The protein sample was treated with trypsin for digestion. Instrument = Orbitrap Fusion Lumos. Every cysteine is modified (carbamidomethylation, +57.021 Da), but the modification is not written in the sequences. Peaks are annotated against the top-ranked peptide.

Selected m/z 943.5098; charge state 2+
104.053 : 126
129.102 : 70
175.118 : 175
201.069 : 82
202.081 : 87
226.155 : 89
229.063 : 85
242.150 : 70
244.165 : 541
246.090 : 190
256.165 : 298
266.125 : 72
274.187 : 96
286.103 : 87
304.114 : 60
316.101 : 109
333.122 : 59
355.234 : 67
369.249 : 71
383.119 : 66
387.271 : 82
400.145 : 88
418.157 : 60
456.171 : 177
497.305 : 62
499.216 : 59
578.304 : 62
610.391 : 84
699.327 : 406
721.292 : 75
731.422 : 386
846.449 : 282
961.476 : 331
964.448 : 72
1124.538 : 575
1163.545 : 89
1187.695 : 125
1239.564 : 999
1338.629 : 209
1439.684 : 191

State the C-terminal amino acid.
Lysine, symbol K.

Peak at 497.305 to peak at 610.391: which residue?
Observed difference: 113.086. Matching residue: leucine or isoleucine (L/I). Residue mass: 113.084.

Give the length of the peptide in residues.
17 amino acid residues.

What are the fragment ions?
  244.165 y2
  699.327 y6
  964.448 y8
  1163.545 y10
  256.165 b3
  369.249 b4
  497.305 b5
  610.391 b6
  1187.695 b11
  129.102 y1-H2O
  226.155 y2-H2O
  355.234 internal LLQ
  456.171 internal PQDD

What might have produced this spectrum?
AALLQLLAQHQPQDDPK
Match probability: 0.99

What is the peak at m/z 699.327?
The signal at m/z 699.327 is annotated y6: the last 6 residues (PQDDPK), charge 1+.

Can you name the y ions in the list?
y2, y6, y8 and y10.